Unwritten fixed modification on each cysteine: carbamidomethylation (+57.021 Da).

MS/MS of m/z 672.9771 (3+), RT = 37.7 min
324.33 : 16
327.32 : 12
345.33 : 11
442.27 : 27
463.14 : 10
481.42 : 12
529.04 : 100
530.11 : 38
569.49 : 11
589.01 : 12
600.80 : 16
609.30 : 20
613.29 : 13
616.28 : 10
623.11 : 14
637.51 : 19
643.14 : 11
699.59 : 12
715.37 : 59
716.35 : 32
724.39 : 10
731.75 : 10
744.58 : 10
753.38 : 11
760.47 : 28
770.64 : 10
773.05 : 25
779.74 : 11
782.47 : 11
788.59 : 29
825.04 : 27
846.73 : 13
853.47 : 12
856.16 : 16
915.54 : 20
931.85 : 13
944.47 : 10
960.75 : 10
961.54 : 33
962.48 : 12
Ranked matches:
1. LGRN[+0.9840]EKFDFGHWGHCR (prob. 65%)
Neutral mass: 2015.909 Da
Annotation: 327.32 is b3 | 442.27 is b4 | 481.42 is b8++ | 529.04 is y8++ | 715.37 is y5 | 716.35 is y5 iso1 | 788.59 is y12++ | 961.54 is b8 | 962.48 is b8 iso1

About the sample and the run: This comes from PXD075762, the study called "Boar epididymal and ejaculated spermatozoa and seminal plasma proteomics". Sample from Sus scrofa domesticus. Sample conditions: strain: Pietrain; material: ejaculated spermatozoa; health: mature fertile; fraction: gel band 18; extract: SDS extraction, SDS-PAGE in-gel tryptic digest. The peptides result from digestion with trypsin. MS/MS on LTQ Orbitrap Velos, fragmentation by CID. The fragment scans are low resolution (about ±0.5 m/z).